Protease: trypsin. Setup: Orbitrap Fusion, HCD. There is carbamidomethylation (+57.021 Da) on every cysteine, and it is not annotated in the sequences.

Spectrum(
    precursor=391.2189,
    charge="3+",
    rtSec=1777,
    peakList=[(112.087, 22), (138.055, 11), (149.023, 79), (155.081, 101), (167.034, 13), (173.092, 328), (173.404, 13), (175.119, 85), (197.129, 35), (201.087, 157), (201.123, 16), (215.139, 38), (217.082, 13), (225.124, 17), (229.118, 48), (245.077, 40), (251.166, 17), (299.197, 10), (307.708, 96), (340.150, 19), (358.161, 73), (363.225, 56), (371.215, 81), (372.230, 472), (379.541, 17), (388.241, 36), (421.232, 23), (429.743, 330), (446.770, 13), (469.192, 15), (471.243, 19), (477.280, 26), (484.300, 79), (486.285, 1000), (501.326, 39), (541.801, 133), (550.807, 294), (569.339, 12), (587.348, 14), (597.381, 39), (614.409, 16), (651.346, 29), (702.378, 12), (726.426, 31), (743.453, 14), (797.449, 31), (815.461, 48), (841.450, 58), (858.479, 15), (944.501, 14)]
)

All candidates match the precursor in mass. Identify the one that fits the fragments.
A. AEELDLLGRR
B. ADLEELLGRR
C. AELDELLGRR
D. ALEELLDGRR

AELDELLGRR, choice C.

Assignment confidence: 0.99
Fragment assignments:
imm R-NH3 112.087
a2+ 173.092
y1+ 175.119
b2+ 201.087
internal LD-CO 201.123
internal DE-CO 217.082
internal LD 229.118
internal DE 245.077
y4++ 251.166
y5-NH3++ 299.197
y5++ 307.708
internal ELD-H2O 340.150
internal ELD 358.161
y6-H2O++ 363.225
y3-NH3+ 371.215
y6++ 372.230
y3+ 388.241
y7-NH3++ 421.232
y7++ 429.743
internal LDEL 471.243
y8-H2O++ 477.280
y4-NH3+ 484.300
y8++ 486.285
y4+ 501.326
y9-H2O++ 541.801
y9++ 550.807
y5-NH3+ 597.381
y5+ 614.409
y6-NH3+ 726.426
y6+ 743.453
y7-NH3+ 841.450
y7+ 858.479